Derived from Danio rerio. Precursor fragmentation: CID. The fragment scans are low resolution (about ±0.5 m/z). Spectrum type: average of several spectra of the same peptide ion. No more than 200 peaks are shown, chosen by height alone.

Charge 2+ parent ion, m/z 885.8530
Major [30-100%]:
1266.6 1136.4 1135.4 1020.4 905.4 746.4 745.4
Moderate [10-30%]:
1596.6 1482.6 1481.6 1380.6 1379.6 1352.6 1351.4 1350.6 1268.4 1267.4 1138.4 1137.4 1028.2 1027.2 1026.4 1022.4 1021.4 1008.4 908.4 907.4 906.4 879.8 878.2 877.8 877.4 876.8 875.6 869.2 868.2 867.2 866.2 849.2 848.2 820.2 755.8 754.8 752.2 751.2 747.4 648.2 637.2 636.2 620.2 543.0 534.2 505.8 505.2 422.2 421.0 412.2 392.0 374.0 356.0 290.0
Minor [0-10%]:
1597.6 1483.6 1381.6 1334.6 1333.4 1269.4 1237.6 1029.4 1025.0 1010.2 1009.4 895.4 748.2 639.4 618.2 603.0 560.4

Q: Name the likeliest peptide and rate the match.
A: MMELMDDC(+57.02)PNLMDR 99%

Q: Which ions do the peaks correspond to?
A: 290.0 = y2, 421.0 = y3, 534.2 = y4, 648.2 = y5, 745.4 = y6, 905.4 = y7, 1020.4 = y8, 1135.4 = y9, 1266.6 = y10, 1379.6 = y11, 754.8 = y12^2, 392.0 = b3, 505.2 = b4, 636.2 = b5, 751.2 = b6, 866.2 = b7, 1026.4 = b8, 1237.6 = b10, 1350.6 = b11, 1481.6 = b12, 1596.6 = b13, 374.0 = b3-H2O, 618.2 = b5-H2O, 848.2 = b7-H2O, 1008.4 = b8-H2O, 876.8 = precursor-H2O^2, 746.4 = y6+i, 867.2 = b7+i, 906.4 = y7+i, 1021.4 = y8+i, 1136.4 = y9+i, 1267.4 = y10+i, 1351.4 = b11+i, 1380.6 = y11+i, 1482.6 = b12+i, 1597.6 = b13+i

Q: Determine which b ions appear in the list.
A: b3, b4, b5, b6, b7, b8, b10, b11, b12 and b13.

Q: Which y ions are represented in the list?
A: y2, y3, y4, y5, y6, y7, y8, y9, y10, y11 and y12.

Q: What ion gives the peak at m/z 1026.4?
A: You are looking at b8 at m/z 1026.4, which corresponds to the first 8 residues (MMELMDDC), charge 1+.